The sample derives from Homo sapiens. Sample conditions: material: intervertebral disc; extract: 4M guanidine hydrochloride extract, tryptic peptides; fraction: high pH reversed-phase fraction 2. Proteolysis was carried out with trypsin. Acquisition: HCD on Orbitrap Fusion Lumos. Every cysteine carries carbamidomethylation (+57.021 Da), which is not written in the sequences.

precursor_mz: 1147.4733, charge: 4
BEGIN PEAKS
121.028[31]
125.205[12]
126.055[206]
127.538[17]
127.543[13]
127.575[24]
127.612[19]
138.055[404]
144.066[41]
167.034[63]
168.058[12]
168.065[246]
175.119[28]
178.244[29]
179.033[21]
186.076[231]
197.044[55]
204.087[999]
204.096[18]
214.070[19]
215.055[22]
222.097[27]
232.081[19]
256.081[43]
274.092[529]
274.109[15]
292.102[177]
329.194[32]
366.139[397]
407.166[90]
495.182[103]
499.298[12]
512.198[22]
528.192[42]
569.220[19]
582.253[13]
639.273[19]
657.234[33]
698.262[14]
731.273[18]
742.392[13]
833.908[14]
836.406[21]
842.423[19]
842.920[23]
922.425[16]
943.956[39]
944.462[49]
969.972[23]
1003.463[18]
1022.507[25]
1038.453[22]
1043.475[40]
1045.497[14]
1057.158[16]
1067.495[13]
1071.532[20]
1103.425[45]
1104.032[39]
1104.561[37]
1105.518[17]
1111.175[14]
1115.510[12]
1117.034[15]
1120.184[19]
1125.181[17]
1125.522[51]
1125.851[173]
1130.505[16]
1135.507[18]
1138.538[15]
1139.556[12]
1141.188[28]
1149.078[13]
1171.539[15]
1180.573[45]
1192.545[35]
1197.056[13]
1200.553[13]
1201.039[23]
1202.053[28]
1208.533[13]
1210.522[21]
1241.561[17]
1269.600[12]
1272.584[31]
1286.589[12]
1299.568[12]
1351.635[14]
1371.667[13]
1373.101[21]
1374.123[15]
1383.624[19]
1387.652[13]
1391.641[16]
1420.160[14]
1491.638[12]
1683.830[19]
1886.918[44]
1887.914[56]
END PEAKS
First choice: LANLTQGEDQYYLR, glycosylated (about 2903 Da of glycan, composition uncertain) (90%)
Precursor neutral mass: 4585.864 Da
Fragment annotation: 138.055 (ox HexNAc fragment), 144.066 (ox HexNAc fragment), 168.065 (ox HexNAc-2H2O), 175.119 (y(1)+), 186.076 (ox HexNAc-H2O), 204.087 (ox HexNAc), 274.092 (ox NeuAc-H2O), 292.102 (ox NeuAc), 366.139 (ox HexHexNAc), 512.198 (ox HexHexNAcFuc), 528.192 (ox Hex2HexNAc), 657.234 (ox HexHexNAcNeuAc), 742.392 (y(5)+), 842.423 (Y0++), 842.920 (Y0++ isotope), 943.956 (Y1++), 944.462 (Y1++ isotope), 1043.475 (y(8)+), 1045.497 (Y2++), 1171.539 (y(9)+), 1272.584 (y(10)+), 1683.830 (Y0+), 1886.918 (Y1+), 1887.914 (Y1+ isotope)